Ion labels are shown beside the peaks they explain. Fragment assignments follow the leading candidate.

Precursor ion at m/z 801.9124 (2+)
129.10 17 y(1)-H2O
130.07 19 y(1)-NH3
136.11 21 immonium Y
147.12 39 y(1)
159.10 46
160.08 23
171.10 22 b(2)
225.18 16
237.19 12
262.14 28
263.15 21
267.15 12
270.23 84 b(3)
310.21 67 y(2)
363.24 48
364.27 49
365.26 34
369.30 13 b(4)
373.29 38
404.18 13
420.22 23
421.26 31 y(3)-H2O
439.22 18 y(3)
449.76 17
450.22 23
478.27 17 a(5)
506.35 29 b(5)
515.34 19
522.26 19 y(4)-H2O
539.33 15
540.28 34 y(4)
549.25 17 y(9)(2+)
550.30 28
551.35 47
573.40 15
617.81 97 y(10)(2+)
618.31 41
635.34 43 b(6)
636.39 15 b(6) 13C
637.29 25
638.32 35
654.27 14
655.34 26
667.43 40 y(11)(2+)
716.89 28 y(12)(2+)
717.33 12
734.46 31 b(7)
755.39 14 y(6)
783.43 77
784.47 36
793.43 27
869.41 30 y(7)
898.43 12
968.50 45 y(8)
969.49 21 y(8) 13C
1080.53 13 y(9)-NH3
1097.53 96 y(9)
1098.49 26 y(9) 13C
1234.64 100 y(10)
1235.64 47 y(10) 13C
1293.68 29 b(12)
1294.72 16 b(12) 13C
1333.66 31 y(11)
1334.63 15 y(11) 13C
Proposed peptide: GLVVHEVNNTTEYK
Probability: 0.98
Modifications: none
Mass error: +3.3 ppm
Explained intensity: 59%
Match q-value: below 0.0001
From protein: Lysine biosynthesis enzyme LysX (Nmar_1295, A9A1L2)
Protein's organism: Nitrosopumilus maritimus
Neutral mass: 1601.810 Da

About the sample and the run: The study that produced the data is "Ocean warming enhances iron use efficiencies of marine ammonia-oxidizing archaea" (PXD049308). The origin of the sample is Nitrosopumilus maritimus SCM1. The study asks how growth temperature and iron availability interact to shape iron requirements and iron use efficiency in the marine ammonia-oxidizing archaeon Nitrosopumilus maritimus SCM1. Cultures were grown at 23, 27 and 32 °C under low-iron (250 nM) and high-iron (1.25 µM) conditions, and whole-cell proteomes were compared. Protease: trypsin. Instrument for these spectra: Orbitrap Fusion. Expect fragment mass errors of up to 0.5 m/z.